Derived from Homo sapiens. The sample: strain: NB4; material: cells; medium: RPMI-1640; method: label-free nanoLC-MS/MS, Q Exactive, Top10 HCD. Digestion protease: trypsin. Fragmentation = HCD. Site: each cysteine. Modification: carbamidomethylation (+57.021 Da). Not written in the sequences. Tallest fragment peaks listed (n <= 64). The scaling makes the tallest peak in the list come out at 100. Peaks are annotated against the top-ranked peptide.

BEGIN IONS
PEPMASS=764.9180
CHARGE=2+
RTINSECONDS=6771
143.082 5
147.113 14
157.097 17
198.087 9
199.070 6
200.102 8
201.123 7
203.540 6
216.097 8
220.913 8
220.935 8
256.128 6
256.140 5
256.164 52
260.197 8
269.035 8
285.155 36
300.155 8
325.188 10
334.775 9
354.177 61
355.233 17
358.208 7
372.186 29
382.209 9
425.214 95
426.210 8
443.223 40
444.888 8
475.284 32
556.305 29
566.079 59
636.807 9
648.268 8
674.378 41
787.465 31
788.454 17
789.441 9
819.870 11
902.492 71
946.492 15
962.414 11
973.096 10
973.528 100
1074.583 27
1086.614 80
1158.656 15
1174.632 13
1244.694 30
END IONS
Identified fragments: y1 at 147.113, y2 at 260.197, y4 at 475.284, y6 at 674.378, y7 at 787.465, y8 at 902.492, y9 at 973.528, y10 at 1086.614, y12 at 1244.694, b1 at 157.097, b2 at 285.155, b3 at 372.186, b4 at 443.223, b5 at 556.305, b3-H2O at 354.177, b4-H2O at 425.214, QS-H2O internal at 198.087, AQ internal at 200.102, QS internal at 216.097, ALA internal at 256.164, LAD internal at 300.155
Candidate: [+43.0058]-IQSALADIAQSQLK, probability 0.99
Elemental formula: C65H113N19O23
Calculated mass: 1527.8257 Da
Organism: Homo sapiens
Observed mass: 1527.821 Da